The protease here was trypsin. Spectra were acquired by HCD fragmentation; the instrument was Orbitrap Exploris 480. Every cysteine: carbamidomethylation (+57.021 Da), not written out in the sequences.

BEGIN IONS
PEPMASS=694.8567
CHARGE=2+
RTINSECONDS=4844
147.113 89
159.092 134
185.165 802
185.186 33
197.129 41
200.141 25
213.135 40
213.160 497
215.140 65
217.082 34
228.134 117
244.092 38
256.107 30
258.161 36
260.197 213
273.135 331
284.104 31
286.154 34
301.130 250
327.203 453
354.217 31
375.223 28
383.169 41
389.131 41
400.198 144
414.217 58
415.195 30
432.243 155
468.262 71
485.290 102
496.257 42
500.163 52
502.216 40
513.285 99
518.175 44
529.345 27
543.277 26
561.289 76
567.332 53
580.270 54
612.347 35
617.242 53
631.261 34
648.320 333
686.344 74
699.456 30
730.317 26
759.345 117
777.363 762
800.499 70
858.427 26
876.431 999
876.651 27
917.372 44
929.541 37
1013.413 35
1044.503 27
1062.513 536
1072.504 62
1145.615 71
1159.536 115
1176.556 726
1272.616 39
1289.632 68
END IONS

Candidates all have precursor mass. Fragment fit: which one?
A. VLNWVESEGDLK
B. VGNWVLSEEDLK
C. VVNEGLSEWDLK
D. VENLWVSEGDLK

Best fit: A

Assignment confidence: 99%
Fragment matches: 147.113: y1; 159.092: Imm-W; 185.165: a2; 200.141: LN-CO internal; 213.160: b2; 217.082: ES internal; 228.134: LN internal; 258.161: WV-CO internal; 260.197: y2; 273.135: NW-CO internal; 286.154: WV internal; 301.130: NW internal; 327.203: b3; 375.223: y3; 389.131: SEGD internal; 400.198: NWV internal; 414.217: LNW internal; 415.195: WVE internal; 432.243: y4; 485.290: a4; 496.257: b4-NH3; 513.285: b4; 543.277: y5-H2O; 561.289: y5; 580.270: y10-NH3++; 612.347: b5; 648.320: y6; 686.344: prec-NH3++; 759.345: y7-H2O; 777.363: y7; 858.427: y8-H2O; 876.431: y8; 1044.503: y9-H2O; 1062.513: y9; 1159.536: y10-NH3; 1176.556: y10; 1272.616: y11-NH3; 1289.632: y11